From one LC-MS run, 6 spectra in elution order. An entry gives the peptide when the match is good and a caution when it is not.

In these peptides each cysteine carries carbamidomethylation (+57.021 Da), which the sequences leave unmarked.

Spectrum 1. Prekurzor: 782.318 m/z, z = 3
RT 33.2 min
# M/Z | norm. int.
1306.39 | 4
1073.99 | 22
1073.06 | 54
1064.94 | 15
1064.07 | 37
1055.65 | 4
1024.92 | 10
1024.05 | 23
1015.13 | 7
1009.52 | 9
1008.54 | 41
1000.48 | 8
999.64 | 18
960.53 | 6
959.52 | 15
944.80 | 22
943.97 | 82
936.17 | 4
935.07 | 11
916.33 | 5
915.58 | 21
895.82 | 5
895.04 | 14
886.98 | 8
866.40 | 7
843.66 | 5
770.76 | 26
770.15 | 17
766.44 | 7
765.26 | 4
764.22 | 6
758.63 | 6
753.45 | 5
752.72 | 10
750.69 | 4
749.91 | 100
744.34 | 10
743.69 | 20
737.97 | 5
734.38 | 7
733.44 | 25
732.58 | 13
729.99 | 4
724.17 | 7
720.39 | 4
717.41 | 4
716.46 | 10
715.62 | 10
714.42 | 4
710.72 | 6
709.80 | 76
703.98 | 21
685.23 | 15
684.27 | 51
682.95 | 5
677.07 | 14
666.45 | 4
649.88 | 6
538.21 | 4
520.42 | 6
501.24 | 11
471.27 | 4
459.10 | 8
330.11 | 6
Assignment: AEEEGGSEEEGSDRS(ph)PQESKK - probable, 95%
Bonds covered: 10 of 20
Labelled peaks:
749.91  p-H3PO4³⁺
943.97  y17²⁺
1073.06  y19²⁺
1008.54  y18²⁺
1064.07  y19-H2O²⁺
1024.05  y19-H3PO4²⁺
915.58  y16²⁺
999.64  y18-H2O²⁺
959.52  y18-H3PO4²⁺
895.04  y17-H3PO4²⁺
935.07  y17-H2O²⁺
716.46  y6
459.10  b4
886.98  y15²⁺
766.44  b15-H3PO4²⁺
649.88  y11²⁺
330.11  b3
520.42  y8²⁺
843.66  y14²⁺
471.27  y8-H3PO4²⁺
714.42  y12²⁺
729.99  y13-H3PO4²⁺
717.41  y6 isotope
1306.39  b13

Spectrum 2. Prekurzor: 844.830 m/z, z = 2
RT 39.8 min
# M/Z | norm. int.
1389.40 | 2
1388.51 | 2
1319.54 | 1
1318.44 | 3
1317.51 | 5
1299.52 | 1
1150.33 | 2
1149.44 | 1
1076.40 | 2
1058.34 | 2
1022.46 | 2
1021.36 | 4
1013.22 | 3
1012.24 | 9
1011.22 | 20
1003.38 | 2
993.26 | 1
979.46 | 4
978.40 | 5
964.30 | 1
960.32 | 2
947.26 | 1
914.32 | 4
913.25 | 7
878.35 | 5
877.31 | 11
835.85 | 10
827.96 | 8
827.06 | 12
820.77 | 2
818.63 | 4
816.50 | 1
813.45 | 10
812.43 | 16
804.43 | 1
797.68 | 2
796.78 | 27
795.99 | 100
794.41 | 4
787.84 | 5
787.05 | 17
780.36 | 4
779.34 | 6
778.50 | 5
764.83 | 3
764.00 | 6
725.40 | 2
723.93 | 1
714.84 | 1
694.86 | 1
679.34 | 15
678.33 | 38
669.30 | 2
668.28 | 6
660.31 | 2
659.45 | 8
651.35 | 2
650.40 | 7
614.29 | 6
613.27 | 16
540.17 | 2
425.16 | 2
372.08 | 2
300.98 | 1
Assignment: YHGHSM(ox)S(ph)DPGVSYR - favoured, 65% / YHGHS(ph)M(ox)SDPGVSYR - outside chance, 25%
The fragments leave the site open.
Labelled peaks for the leading candidate:
795.99  p-H3PO4²⁺
678.33  y6
1011.22  b8
679.34  y6 isotope
835.85  p-H2O²⁺
1012.24  b8 isotope
913.25  b8-H3PO4
914.32  b8-H3PO4 isotope
425.16  y3
960.32  y8

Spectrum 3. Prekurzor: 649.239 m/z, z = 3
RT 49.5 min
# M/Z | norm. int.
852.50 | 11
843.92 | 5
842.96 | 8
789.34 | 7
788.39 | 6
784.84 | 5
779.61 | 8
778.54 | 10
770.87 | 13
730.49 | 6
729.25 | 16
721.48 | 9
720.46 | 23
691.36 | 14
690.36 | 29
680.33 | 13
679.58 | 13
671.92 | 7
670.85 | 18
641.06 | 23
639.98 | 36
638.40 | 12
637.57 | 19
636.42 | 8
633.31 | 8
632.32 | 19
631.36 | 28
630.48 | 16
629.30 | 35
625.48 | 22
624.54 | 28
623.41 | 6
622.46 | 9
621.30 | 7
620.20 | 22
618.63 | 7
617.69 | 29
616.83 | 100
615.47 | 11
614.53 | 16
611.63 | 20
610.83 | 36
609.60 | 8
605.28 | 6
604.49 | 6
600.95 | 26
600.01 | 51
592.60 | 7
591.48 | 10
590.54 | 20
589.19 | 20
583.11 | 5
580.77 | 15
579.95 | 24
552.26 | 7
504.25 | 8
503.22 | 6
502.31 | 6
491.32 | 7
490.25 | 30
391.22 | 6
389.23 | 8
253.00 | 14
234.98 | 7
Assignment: KTS(ph)FDENDS(ph)EELEDK - uncertain, 60% / KT(ph)SFDENDS(ph)EELEDK - outside chance, 25%
The fragments leave the site open.
Labelled peaks for the leading candidate:
616.83  p-H3PO4³⁺
690.36  b6-H3PO4
579.95  y9²⁺
729.25  b12-H3PO4²⁺
691.36  b6-H3PO4 isotope
778.54  b12²⁺
842.96  b13²⁺
504.25  y4
788.39  b6
391.22  y3

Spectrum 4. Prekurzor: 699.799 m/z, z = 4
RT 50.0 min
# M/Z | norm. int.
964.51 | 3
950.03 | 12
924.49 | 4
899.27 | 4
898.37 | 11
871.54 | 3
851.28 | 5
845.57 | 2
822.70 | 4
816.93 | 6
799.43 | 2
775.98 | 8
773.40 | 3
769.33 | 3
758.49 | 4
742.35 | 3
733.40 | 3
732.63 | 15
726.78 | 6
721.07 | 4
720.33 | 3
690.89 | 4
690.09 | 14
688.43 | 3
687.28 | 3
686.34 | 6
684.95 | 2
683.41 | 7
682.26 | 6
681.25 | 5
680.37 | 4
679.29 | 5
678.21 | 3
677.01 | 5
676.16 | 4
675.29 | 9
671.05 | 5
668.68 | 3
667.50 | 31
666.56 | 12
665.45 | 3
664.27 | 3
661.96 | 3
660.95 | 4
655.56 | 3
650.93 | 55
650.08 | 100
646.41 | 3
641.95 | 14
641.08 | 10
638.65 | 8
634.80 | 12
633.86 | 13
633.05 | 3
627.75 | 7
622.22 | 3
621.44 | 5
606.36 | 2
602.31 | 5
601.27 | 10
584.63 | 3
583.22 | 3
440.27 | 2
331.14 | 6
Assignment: EAAEAEPAEPSS(ph)PAAEAEGASASSTSSPK - uncertain, 45% / EAAEAEPAEPS(ph)SPAAEAEGASASSTSSPK - outside chance, 10% / EAAEAEPAEPSSPAAEAEGASASS(ph)TSSPK - outside chance, 10% / EAAEAEPAEPSSPAAEAEGASASSTSS(ph)PK - outside chance, 5%
The fragments leave the site open.
Labelled peaks for the leading candidate:
690.09  y15²⁺
950.03  y20²⁺
898.37  b9
601.27  b6
331.14  y3
602.31  b6 isotope
899.27  b9 isotope
769.33  b8
606.36  y6

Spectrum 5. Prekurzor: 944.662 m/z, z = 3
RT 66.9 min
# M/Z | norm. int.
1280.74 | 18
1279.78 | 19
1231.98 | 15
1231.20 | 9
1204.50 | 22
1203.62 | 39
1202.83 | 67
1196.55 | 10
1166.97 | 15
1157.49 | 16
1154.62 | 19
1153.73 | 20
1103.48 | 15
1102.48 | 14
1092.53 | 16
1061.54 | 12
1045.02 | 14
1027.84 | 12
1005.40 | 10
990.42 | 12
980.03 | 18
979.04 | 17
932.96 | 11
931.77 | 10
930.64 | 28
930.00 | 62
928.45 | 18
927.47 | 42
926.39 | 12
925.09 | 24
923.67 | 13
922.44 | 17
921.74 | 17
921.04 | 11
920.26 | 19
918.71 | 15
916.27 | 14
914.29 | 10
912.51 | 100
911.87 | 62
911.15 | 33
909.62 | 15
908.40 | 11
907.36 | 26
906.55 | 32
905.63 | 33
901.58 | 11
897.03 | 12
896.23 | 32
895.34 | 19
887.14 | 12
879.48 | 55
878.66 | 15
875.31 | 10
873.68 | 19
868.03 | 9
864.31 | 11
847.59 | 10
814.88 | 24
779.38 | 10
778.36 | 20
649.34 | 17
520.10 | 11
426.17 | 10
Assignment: VSALEEDMDDVES(ph)S(ph)EEEEEEDEK - secure, 99%
Bonds covered: 10 of 22; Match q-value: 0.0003
Labelled peaks:
911.87  p-H3PO4³⁺
814.88  y12²⁺
778.36  y6
921.74  y14²⁺
979.04  b17-H3PO4²⁺
649.34  y5
1092.53  b18²⁺
1166.97  y18²⁺
1045.02  y16²⁺
1102.48  y17²⁺
990.42  b9
1027.84  b17²⁺
864.31  y13²⁺
520.10  y4
875.31  b8
914.29  b16-H3PO4²⁺
779.38  y6 isotope

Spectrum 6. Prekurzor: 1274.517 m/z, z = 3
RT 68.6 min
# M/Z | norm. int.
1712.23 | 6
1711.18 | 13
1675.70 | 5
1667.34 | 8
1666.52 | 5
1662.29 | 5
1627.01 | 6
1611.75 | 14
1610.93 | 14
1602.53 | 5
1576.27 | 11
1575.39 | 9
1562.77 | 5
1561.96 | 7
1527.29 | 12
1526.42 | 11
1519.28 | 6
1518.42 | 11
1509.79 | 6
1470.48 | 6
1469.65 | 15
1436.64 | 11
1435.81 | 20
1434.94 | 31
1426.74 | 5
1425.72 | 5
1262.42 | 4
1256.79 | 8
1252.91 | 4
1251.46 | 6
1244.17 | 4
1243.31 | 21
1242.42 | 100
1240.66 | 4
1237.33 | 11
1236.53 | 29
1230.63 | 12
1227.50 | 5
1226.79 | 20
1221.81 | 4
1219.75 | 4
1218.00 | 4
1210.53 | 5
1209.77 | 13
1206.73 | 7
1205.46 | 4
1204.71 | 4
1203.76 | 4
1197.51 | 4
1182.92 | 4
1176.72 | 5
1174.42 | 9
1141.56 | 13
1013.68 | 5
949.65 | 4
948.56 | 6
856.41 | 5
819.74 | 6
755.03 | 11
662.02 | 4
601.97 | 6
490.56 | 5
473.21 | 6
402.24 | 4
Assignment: (ac)-MEVAEANS(ph)PTEEEEEEEEEGEETISEPRPHTR - probable, 90%
Bonds covered: 10 of 31
Labelled peaks:
1434.94  y24²⁺
1610.93  y27²⁺
1711.18  y29²⁺ or y30-H3PO4²⁺
755.03  y13²⁺
1518.42  y25²⁺
1526.42  y26-H3PO4²⁺
1575.39  y26²⁺
1206.73  y20²⁺
1561.96  y27-H3PO4²⁺
948.56  y16²⁺
473.21  b4
856.41  b8-H3PO4
1425.72  y24-H2O²⁺
402.24  b3
662.02  y11²⁺

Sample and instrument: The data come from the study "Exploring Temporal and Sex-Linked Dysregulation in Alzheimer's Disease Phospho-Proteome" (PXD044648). Origin (species): Mus musculus. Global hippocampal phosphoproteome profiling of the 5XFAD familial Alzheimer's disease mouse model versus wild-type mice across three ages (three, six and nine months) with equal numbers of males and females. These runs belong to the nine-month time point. Experimental condition: material: hippocampus; time: 9 months of age; extract: TiO2-enriched phosphopeptides. Digestion: trypsin. Fragmentation: CID; instrument: LTQ Orbitrap Elite. Fragment masses are of low resolution, good to about 0.5 m/z.